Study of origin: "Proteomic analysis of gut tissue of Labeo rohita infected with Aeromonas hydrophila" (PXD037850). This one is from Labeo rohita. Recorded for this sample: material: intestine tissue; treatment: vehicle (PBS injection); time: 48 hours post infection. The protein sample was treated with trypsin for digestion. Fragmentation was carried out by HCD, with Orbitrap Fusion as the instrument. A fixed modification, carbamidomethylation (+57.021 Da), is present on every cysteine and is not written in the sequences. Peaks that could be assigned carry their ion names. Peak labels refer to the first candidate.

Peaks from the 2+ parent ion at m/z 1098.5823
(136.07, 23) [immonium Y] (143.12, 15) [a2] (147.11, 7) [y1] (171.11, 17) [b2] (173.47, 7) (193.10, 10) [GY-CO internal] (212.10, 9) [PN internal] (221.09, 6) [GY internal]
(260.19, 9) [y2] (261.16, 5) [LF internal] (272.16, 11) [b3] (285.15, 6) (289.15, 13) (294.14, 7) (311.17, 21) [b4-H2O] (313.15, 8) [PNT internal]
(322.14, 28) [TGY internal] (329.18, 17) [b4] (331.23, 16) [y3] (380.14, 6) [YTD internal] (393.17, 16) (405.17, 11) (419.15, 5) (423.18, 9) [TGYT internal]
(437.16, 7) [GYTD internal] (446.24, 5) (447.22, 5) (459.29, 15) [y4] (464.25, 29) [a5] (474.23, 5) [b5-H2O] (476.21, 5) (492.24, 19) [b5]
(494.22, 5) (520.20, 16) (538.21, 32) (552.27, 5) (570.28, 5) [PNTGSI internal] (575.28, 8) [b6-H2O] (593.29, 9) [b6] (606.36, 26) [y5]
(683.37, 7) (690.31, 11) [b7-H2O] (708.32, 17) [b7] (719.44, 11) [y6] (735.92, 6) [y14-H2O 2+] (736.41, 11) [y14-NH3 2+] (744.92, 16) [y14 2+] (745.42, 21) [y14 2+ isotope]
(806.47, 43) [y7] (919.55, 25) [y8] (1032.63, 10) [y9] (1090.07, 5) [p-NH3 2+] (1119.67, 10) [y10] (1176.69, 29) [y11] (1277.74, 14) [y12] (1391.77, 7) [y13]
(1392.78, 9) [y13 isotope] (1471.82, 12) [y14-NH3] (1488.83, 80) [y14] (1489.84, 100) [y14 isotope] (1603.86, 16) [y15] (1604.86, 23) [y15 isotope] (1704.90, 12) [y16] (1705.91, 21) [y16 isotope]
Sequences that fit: {"AVTGYTDPNTGSIISLFQALK": "high"}
Mods: none
Calculated mass: 2195.1474 Da
Intensity explained: 85%
Bonds covered: 19 of 20
Measured neutral mass: 2195.150 Da
Order not fixed by the main ion series: A1-V2